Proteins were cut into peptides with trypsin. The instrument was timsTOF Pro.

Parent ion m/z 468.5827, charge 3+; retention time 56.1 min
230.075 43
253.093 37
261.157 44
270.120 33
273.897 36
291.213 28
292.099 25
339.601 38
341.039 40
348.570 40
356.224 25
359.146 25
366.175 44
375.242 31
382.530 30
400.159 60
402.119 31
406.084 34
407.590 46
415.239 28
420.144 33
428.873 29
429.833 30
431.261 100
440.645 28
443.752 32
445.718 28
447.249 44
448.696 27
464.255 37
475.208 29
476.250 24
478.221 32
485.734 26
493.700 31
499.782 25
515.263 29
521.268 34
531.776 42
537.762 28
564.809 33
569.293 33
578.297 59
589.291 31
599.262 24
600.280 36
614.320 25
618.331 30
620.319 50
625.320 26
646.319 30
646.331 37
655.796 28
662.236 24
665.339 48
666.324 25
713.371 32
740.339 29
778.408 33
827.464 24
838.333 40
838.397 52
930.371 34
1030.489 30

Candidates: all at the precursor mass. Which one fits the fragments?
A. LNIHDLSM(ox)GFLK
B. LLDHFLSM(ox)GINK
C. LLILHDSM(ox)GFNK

Answer: B (LLDHFLSM(ox)GINK). Matched b and y fragment ions: 0 for A, 8 for B and 2 for C.

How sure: very strong
Labelled peaks: 431.261 (y(4)) | 578.297 (y(5)) | 620.319 (b(11)-18^2+) | 665.339 (y(6)) | 447.249 (prec-64^3+) | 261.157 (y(2)) | 531.776 (y(9)^2+) | 778.408 (y(7)) | 589.291 (y(10)^2+) | 1030.489 (b(9))